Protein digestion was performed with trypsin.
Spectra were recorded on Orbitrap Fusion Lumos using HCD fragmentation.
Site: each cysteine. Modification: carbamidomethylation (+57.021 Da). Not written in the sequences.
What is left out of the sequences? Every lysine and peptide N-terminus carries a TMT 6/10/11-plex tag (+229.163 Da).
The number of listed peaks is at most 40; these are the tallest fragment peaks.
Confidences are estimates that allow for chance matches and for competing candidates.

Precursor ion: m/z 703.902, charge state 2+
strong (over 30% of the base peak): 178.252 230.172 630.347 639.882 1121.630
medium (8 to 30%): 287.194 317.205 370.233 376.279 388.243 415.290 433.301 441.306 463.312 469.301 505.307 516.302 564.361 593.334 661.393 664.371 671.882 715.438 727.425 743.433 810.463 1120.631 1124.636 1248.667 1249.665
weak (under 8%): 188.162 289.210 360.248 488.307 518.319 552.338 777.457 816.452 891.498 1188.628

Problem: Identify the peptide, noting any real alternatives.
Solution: SAQNIACGK [almost certain, 99%]

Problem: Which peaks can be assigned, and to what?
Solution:
230.172: cleaved tag
289.210: a1
317.205: b1
360.248: a2
370.233: b2-18
376.279: y1
388.243: b2
415.290: y2-18
433.301: y2
488.307: a3
516.302: b3
593.334: y3
630.347: b4
664.371: y4
715.438: a5
743.433: b5
777.457: y5
891.498: y6